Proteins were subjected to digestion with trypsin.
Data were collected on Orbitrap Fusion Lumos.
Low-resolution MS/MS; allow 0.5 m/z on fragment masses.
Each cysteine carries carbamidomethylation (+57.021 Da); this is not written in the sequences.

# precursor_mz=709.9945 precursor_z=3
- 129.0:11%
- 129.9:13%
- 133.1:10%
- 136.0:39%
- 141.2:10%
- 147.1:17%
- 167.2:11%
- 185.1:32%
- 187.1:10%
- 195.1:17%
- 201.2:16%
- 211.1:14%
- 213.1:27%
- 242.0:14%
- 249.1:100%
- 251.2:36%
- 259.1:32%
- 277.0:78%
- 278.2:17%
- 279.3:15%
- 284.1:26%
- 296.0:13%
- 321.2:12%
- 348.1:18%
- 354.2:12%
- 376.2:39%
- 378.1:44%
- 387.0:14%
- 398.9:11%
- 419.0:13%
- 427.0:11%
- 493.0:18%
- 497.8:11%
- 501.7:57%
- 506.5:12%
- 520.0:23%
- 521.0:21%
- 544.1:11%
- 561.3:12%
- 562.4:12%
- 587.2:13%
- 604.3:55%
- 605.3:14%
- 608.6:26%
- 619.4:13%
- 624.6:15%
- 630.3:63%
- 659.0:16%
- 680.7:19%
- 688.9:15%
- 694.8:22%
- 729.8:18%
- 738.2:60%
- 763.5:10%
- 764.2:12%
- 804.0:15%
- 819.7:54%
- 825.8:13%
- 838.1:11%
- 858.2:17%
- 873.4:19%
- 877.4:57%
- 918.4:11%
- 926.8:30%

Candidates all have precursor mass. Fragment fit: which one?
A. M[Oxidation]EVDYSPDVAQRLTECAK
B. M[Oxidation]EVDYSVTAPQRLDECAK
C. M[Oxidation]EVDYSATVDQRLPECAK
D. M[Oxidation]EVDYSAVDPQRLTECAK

C
Series b and y, matched ions: 11 for A, 9 for B, 14 for C and 11 for D.

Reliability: 99%
Ion assignments:
mz,ion
129.0,y1-H2O
136.0,Imm-Y
147.1,y1
249.1,a2
277.0,b2
348.1,a3
376.2,b3
378.1,y3
497.8,b9-H2O²⁺
587.2,y5-NH3
604.3,y5
605.3,y5 13C
608.6,y10²⁺
619.4,b11-H2O²⁺
659.0,y11²⁺
694.8,y12²⁺
738.2,y13²⁺
819.7,y14²⁺
873.4,y7
877.4,y15²⁺
926.8,y16²⁺